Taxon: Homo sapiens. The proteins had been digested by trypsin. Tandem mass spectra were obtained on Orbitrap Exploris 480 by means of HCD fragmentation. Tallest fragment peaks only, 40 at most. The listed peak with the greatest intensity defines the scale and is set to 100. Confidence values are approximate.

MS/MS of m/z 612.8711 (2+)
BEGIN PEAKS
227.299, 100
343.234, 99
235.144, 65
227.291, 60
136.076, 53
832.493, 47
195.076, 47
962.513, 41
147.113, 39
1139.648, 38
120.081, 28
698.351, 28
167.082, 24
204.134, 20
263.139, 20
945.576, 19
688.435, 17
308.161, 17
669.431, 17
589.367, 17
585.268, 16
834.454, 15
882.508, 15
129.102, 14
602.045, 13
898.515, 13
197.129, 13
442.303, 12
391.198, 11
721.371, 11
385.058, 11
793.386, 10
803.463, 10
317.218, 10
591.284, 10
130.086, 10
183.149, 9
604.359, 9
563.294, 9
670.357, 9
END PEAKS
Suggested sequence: LS[Dehydrated]PIYNLVPVK - probable, 85% or anything else - outside chance, 15%
Modifications: dehydration on S2 | Theoretical neutral mass: 1223.7278 Da | Explained intensity: 34% | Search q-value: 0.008 | Taxon: Homo sapiens | Observed mass: 1223.728 Da
Assignments: 147.113 -> y1 | 343.234 -> y3 | 442.303 -> y4 | 669.431 -> y6 | 832.493 -> y7 | 945.576 -> y8 | 670.357 -> b6 | 882.508 -> b8 | 129.102 -> y1-H2O | 130.086 -> y1-NH3 | 604.359 -> parent-NH3^2+ | 391.198 -> internal IYN | 136.076 -> Imm-Y